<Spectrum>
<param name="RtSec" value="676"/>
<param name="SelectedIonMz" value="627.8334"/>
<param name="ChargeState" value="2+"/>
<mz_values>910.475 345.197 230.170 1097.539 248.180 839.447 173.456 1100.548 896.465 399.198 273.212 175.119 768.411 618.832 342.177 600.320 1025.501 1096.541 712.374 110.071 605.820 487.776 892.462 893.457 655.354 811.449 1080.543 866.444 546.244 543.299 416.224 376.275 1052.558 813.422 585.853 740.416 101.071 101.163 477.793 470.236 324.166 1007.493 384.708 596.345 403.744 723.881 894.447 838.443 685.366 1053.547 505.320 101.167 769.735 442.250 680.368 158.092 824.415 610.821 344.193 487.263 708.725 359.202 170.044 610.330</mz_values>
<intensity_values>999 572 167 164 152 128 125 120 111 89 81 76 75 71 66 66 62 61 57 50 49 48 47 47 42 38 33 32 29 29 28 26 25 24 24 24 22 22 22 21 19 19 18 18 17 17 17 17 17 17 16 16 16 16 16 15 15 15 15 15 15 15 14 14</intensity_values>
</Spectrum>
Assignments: 175.119 [y1 +R]; 359.202 [y3 +PS]; 416.224 [y4 +G]; 487.263 [y5 +A]; 655.354 [y7 +PA]; 712.374 [y8 +G]; 813.422 [y9 +T]; 910.475 [y10 +P]; 345.197 [b1 +(tmt)-D]; 442.250 [b2 +P]; 543.299 [b3 +T]; 600.320 [b4 +G]; 768.411 [b6 +PA]; 839.447 [b7 +A]; 896.465 [b8 +G]; 1080.543 [b10 +PS]; 158.092 [y1-NH3]; 342.177 [y3-NH3]; 399.198 [y4-NH3]; 470.236 [y5-NH3]; 892.462 [y10-H2O]; 893.457 [y10-NH3]; 740.416 [a6]; 811.449 [a7]; 1052.558 [a10]; 618.832 [parent-H2O²⁺]; 230.170 [whole tag]
Suggested sequence: (tmt)-DPTGPAAGPSR
Estimated confidence: confident
Also possible: -
Modified residues: a TMT 6/10/11-plex tag on the N-terminus
Formula: C50[13C]4H88N15[15N]O18
Intensity explained: 67%
Backbone bonds with an ion: 8 of 10
Source protein: Ferritin, mitochondrial (FTMT, Q8N4E7)
Protein positions: 57-67
Taxon: Homo sapiens
Measured neutral mass: 1253.652 Da
Stretches of unproven order: P5-A6, P9-S10

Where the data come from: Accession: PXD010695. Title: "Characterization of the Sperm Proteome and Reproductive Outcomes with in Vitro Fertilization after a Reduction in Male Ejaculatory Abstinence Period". Organism(s): Homo sapiens. The digesting enzyme was trypsin. Fragmentation was carried out by HCD, with Orbitrap Fusion as the instrument.